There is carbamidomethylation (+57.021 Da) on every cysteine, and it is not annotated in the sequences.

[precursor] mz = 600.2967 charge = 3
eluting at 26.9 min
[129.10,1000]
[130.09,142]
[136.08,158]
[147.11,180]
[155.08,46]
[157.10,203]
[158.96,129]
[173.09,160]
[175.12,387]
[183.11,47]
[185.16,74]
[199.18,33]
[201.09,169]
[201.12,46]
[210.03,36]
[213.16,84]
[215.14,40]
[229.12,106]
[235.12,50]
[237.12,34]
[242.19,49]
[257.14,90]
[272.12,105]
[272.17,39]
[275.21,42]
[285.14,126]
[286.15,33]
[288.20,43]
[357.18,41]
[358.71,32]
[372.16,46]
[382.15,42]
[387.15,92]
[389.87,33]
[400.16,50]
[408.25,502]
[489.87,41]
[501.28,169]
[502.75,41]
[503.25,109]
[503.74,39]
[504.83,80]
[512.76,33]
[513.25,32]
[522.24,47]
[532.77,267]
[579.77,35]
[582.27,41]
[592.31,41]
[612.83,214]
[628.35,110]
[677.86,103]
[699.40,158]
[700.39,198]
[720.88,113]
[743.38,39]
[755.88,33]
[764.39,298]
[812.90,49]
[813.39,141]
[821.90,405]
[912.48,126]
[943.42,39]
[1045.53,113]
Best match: [+43.0058]-IDSSEGVRPDGFAHIR
Reliability: 99%
PTMs: carbamylation on the N-terminus; Monoisotopic mass: 1797.8758 Da; Matched intensity: 41%; Cleavages seen: 7 of 15; From protein: Collagen alpha-3(VI) chain (COL6A3, P12111); Taxon: Homo sapiens; Neutral mass: 1797.868 Da; Order not fixed by the main ion series: S3-E5, G6-R8, P9-D10, G11-H14
Peak labels: 129.10 (a1); 157.10 (b1); 175.12 (y1); 272.12 (b2); 288.20 (y2); 612.83 (y11++); 700.39 (y6); 755.88 (y14-NH3++); 764.39 (y14++); 813.39 (y15-NH3++); 821.90 (y15++); 912.48 (y8)

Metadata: Organism(s): Homo sapiens. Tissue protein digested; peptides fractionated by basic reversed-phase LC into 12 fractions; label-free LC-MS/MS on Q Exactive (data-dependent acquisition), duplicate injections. Ions fragmented via HCD.